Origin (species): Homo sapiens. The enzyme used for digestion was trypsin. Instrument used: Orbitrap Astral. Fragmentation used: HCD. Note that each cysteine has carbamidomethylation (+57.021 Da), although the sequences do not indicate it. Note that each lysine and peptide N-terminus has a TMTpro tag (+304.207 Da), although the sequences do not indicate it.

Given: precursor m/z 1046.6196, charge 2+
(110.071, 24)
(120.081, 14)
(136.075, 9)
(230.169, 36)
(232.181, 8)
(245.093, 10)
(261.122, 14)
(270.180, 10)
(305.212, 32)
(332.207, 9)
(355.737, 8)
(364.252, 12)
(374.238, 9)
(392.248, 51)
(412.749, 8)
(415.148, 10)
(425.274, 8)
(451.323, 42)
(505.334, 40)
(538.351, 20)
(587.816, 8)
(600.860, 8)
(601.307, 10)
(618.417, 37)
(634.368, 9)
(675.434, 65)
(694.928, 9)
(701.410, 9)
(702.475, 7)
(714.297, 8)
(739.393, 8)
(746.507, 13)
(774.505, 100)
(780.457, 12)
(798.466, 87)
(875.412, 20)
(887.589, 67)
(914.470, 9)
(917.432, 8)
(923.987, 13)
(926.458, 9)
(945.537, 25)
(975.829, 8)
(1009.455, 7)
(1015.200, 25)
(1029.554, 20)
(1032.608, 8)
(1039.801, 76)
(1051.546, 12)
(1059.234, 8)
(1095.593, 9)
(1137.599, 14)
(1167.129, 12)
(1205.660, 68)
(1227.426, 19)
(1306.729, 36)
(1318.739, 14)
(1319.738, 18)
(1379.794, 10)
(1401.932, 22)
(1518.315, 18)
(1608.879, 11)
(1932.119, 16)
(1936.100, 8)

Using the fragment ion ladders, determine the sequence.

The neutral mass calculated from the precursor m/z 1046.6196 and charge 2+ is 2091.225 Da.

From a start of water plus a proton (19.018), the y ions read from the C-terminal end:
y1 451.323: +432.305 = K(+304.21)
y2 538.351: +87.028 = S
y3 701.410: +163.059 = Y
y4 798.466: +97.056 = P
y5 945.537: +147.071 = F
y7 1205.660: +260.123 = possibly L/I + M(+15.99), or P + Y (order not shown)
y8 1318.739: +113.079 = L/I
Subtracting the last y ion from MH+: 773.49 = a stretch of undetermined residues

With a proton (1.007) as the starting point, the b ladder from the N-terminus reads:
b1 392.248: +391.241 = S with the terminal +304.21
b2 505.334: +113.086 = L/I
b3 618.417: +113.083 = L/I
b4 675.434: +57.017 = G
b5 774.505: +99.071 = V
b6 887.589: +113.084 = L/I

These steps get as far as SLLGVL<260.123>FPYSK, leaving the gaps open. I and L are not distinguished.

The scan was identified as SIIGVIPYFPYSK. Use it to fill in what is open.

The gap of 260.123 is PY, calculated 260.116.
Total: 2091.227 Da calculated, 2091.225 Da from the precursor.

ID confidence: firm
Peak labels: 774.505 = b5+ | 798.466 = y4+ | 1205.660 = y7+ | 887.589 = b6+ | 675.434 = b4+ | 392.248 = b1+ | 451.323 = y1+ | 505.334 = b2+ | 618.417 = b3+ | 945.537 = y5+ | 538.351 = y2+ | 1319.738 = y8+ isotope | 261.122 = int. PY | 1318.739 = y8+ | 120.081 = Imm-F | 746.507 = a5+ | 780.457 = y4-H2O+ | 364.252 = a1+ | 270.180 = int. IGV | 701.410 = y3+ | 136.075 = Imm-Y